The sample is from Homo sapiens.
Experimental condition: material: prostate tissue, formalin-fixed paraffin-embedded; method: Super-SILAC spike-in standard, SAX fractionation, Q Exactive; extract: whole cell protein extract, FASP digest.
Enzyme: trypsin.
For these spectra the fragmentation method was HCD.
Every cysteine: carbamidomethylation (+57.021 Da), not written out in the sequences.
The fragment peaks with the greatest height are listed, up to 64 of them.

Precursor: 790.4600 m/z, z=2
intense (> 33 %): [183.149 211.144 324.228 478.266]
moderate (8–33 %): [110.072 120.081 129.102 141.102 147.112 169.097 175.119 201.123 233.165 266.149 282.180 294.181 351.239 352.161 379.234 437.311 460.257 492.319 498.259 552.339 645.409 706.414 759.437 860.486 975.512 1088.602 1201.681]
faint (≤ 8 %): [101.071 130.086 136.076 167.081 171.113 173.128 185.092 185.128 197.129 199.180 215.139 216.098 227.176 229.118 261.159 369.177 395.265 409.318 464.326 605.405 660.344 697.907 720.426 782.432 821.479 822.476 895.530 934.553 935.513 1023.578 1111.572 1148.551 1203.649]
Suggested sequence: PAPLLLN(deam)TPAIPSFK
Posterior probability: 0.99
Other contenders: none
Calculated mass: 1578.9021 Da
Cleavages seen: 10 of 14
Organism: Homo sapiens
Peak identities: 478.27 (y4) | 211.14 (internal-PL) | 183.15 (internal-PL-CO) | 324.23 (internal-PLL) | 1088.60 (y10) | 120.08 (imm(F)) | 759.44 (y7) | 169.10 (b2) | 975.51 (y9) | 706.41 (y13 2+) | 492.32 (b5) | 379.23 (b4) | 860.49 (y8) | 141.10 (a2) | 201.12 (internal-LN(deam)-CO) | 1201.68 (y11) | 552.34 (internal-PLLLN(deam)) | 266.15 (b3) | 294.18 (y2) | 282.18 (internal-APL) | 129.10 (y1-H2O) | 437.31 (internal-PLLL) | 147.11 (y1) | 460.26 (y4-H2O) | 351.24 (a4) | 822.48 (b8 iso1) | 821.48 (b8) | 605.41 (b6) | 464.33 (a5) | 185.13 (internal-AI) | 199.18 (internal-LL-CO) | 227.18 (internal-LL) | 229.12 (internal-LN(deam)) | 185.09 (internal-PS) | 167.08 (internal-PS-H2O) | 130.09 (y1-NH3) | 395.27 (internal-APLL) | 720.43 (b7) | 697.91 (y13-NH3 2+)